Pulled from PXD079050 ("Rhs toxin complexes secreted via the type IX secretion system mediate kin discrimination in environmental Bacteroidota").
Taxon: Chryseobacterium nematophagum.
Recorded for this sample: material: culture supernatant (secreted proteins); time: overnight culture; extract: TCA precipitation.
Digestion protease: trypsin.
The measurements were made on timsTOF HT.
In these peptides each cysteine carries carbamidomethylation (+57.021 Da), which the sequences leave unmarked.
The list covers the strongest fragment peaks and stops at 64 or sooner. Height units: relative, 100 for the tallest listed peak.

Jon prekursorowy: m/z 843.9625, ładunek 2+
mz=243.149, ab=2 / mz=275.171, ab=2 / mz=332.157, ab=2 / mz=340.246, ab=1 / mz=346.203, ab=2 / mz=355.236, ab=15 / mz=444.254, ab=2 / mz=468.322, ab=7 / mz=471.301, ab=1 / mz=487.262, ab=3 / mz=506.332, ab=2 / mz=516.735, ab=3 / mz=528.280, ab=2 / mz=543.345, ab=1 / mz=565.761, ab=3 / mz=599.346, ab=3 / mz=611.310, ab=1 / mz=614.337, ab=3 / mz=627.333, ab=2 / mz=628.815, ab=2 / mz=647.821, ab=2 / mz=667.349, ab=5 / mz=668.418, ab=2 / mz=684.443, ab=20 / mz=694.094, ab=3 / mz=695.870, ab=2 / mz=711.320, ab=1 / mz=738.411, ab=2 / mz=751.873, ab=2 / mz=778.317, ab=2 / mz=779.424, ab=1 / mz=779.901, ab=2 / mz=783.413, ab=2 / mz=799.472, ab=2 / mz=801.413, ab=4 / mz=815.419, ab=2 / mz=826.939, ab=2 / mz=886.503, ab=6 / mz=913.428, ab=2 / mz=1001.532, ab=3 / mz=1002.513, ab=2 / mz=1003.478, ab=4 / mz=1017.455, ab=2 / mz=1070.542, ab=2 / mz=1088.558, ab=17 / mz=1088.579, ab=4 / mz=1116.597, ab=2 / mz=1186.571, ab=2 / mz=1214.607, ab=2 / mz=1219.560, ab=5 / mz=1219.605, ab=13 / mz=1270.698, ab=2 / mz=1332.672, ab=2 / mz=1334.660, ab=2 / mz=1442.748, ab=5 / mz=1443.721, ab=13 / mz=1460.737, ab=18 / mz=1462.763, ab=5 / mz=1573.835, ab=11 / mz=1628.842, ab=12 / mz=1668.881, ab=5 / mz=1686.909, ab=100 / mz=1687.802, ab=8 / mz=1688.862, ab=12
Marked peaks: [(275.171, "y2"), (346.203, "y3"), (684.443, "y6"), (799.472, "y7"), (886.503, "y8"), (1001.532, "y9"), (1088.558, "y10"), (1219.605, "y11"), (1332.672, "y12"), (1460.737, "y13"), (1573.835, "y14"), (355.236, "b3"), (468.322, "b4"), (801.413, "b7"), (1003.478, "b9"), (1070.542, "y10-H2O"), (1442.748, "y13-H2O"), (1443.721, "y13-NH3"), (783.413, "b7-H2O"), (1686.909, "precursor")]
Call: LIQLMSDSDPLKAQK
P(correct): 99%
Alternative assignments: n/a
Modified residues: none
Precursor error: +4.9 ppm
Intensity explained: 66%
Bond coverage: 11 of 14
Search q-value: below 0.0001
Measured neutral mass: 1685.910 Da